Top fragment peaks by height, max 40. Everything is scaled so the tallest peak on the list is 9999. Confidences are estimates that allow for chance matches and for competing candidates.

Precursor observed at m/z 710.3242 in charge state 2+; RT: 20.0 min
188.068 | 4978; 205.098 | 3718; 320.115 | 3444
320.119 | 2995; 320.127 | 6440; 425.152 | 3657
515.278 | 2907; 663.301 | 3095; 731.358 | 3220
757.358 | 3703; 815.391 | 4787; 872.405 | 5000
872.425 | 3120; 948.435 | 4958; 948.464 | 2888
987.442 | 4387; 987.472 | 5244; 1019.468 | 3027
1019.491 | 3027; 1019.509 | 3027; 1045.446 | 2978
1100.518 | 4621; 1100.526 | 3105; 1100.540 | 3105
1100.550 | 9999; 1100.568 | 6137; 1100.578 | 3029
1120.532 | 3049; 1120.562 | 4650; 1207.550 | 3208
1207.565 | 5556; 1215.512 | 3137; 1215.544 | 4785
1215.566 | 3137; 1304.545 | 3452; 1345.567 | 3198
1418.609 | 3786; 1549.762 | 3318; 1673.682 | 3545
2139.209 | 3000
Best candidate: DPSTATREEIDW
Confidence: 0.99
Alternative assignments: none found
Modifications: none
Elemental formula: C60H90N16O24
Calculated monoisotopic mass: 1418.6314 Da
Precursor error: +1.7 ppm
Bonds covered: 7 of 11
Protein: Syntaxin-6 (STX6, O43752)
Protein positions: 34-45
Measured neutral mass: 1418.634 Da
Ion assignments:
  205.098 y1+
  320.127 y2+
  948.435 y7+
  1019.468 y8+
  1120.532 y9+
  1207.565 y10+
  987.442 b9+
  1100.518 b10+
  1215.544 b11+

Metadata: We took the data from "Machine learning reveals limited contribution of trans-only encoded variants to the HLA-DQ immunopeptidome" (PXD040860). The sample originates from Homo sapiens. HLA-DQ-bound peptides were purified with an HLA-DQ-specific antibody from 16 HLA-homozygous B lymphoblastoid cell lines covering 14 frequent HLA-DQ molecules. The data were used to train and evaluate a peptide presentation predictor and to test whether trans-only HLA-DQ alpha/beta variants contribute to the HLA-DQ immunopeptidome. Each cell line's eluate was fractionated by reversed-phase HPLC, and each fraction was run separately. The sample: run type: fraction series; strain: IHW09031; material: HLA-homozygous B lymphoblastoid cells; medium: RPMI with 15% fetal bovine serum and sodium pyruvate; extract: HLA-DQ-bound peptides (SPVL3 antibody affinity eluate); fraction: RP-HPLC fraction 20. Keep in mind that nobody digested this sample with a protease before measuring it. Acquired on TripleTOF 5600.